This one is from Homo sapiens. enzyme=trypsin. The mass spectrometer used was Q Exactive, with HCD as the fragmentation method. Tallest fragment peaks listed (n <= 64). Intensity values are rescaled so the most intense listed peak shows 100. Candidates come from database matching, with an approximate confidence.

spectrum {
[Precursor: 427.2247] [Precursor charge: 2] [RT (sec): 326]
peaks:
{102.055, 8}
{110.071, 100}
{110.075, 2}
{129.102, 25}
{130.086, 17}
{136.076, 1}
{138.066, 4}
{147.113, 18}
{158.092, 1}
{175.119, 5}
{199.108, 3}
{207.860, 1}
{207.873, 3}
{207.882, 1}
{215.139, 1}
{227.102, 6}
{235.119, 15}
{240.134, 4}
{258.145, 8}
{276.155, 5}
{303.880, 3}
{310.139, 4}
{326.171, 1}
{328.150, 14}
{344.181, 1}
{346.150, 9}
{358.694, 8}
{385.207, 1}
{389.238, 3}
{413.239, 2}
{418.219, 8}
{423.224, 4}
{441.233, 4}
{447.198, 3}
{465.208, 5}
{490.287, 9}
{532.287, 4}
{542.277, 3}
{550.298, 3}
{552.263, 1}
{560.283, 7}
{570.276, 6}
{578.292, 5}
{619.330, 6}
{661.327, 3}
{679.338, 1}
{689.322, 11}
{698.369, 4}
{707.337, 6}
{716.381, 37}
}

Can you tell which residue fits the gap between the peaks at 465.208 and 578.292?
That is a gap of 113.084, so it matches leucine or isoleucine (L/I) (residue mass 113.084).

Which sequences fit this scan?
HPETLEK, very high

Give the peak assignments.
102.055 (Imm-E), 110.071 (Imm-H), 129.102 (y(1)-H2O), 130.086 (y(1)-NH3), 147.113 (y(1)), 199.108 (int PE-CO), 215.139 (int TL), 227.102 (int PE), 235.119 (b(2)), 258.145 (y(2)-H2O), 276.155 (y(2)), 310.139 (int PET-H2O), 326.171 (int ETL-H2O), 328.150 (int PET), 344.181 (int ETL), 346.150 (b(3)-H2O), 358.694 (y(6)++), 389.238 (y(3)), 418.219 (parent-H2O++), 441.233 (int PETL), 447.198 (b(4)-H2O), 465.208 (b(4)), 490.287 (y(4)), 550.298 (a(5)), 560.283 (b(5)-H2O), 570.276 (int PETLE), 578.292 (b(5)), 619.330 (y(5)), 679.338 (a(6)), 689.322 (b(6)-H2O), 698.369 (y(6)-H2O), 707.337 (b(6)), 716.381 (y(6))

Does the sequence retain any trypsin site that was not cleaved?
The peptide contains none.

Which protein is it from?
Myoglobin (MB, P02144), residues 37 to 43; it is shared, with other genes numbering 1.